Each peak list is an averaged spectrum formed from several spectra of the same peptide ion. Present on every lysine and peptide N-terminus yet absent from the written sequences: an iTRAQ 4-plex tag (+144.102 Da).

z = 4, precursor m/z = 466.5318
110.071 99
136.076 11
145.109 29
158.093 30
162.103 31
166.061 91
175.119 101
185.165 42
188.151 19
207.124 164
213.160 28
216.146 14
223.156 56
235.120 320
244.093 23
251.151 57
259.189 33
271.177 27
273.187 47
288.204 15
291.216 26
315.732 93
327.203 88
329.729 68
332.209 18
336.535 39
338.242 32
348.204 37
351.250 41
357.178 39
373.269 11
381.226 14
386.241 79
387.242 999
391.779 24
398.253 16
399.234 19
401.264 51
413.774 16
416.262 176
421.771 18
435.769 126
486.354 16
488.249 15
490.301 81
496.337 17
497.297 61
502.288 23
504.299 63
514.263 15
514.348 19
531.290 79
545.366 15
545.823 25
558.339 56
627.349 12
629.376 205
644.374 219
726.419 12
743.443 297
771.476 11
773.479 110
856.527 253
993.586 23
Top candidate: AGKLDPHLVLDQLR
P(correct): 99%
PTMs: only the fixed ones
Theoretical neutral mass: 1862.0982 Da
Order not fixed by the main ion series: G2-K3
Annotation:
110.071 99 immonium H
136.076 11 n/a
145.109 29 intact tag
158.093 30 y1-NH3
162.103 31 n/a
166.061 91 n/a
175.119 101 y1
185.165 42 internal-LV-CO
188.151 19 a1
207.124 164 internal-PH-CO
213.160 28 internal-LV
216.146 14 b1
223.156 56 internal-HL-CO
235.120 320 internal-PH
244.093 23 internal-DQ
251.151 57 internal-HL
259.189 33 n/a
271.177 27 y2-NH3
273.187 47 b3²⁺
288.204 15 y2
291.216 26 n/a
315.732 93 n/a
327.203 88 n/a
329.729 68 b4²⁺
332.209 18 n/a
336.535 39 b7³⁺
338.242 32 n/a
348.204 37 internal-PHL
351.250 41 n/a
357.178 39 internal-LDQ
373.269 11 n/a
381.226 14 n/a
386.241 79 n/a
387.242 999 b5²⁺
391.779 24 n/a
398.253 16 y3-H2O
399.234 19 y3-NH3
401.264 51 n/a
413.774 16 n/a
416.262 176 y3
421.771 18 n/a
435.769 126 b6²⁺
486.354 16 n/a
488.249 15 n/a
490.301 81 n/a
496.337 17 n/a
497.297 61 y8²⁺
502.288 23 n/a
504.299 63 b7²⁺
514.263 15 y4-NH3
514.348 19 n/a
531.290 79 y4
545.366 15 b3
545.823 25 y9²⁺
558.339 56 internal-GKLD
627.349 12 y5-NH3
629.376 205 n/a
644.374 219 y5
726.419 12 y6-NH3
743.443 297 y6
771.476 11 n/a
773.479 110 b5
856.527 253 y7
993.586 23 y8

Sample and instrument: The sample originates from Plasmodium falciparum. Fragmentation | HCD.